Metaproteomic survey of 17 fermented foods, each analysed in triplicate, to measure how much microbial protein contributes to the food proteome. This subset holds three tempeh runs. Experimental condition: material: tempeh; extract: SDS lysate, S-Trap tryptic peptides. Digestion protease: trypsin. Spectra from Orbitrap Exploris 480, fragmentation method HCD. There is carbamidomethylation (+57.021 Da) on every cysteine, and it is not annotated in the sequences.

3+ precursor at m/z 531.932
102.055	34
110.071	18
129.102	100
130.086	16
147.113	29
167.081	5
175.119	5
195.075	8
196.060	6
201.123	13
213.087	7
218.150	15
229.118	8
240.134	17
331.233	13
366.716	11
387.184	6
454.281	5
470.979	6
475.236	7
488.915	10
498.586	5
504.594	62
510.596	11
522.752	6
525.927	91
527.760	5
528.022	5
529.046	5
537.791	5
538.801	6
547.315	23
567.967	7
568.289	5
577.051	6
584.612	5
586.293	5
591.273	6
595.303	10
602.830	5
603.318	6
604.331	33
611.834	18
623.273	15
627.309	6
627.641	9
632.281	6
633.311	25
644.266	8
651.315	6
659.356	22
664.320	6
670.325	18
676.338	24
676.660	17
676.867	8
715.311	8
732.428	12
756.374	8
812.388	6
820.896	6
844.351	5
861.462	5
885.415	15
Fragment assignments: 147.11 -> y1; 218.15 -> y2; 331.23 -> y3; 604.33 -> y6; 732.43 -> y7; 366.72 -> y7++; 861.46 -> y8; 537.79 -> y11++; 595.30 -> y12++; 659.36 -> y13++; 488.92 -> y14+++; 632.28 -> b12++; 129.10 -> y1-H2O; 130.09 -> y1-NH3; 201.12 -> y2-NH3; 586.29 -> y12-H2O++; 213.09 -> b2-CH4SO; 644.27 -> b6-H2O; 715.31 -> b7-H2O; 844.35 -> b8-H2O; 623.27 -> b12-H2O++; 102.06 -> a1; 510.60 -> parent-CH4SO+++; 525.93 -> parent-H2O+++
What it could be:
- EM(ox)KDAAAEKASDIAK (firm, 99%)
Modified residues: oxidation on M2; Matched intensity: 54%; Bonds covered: 10 of 14; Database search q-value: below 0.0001; Neutral mass: 1592.774 Da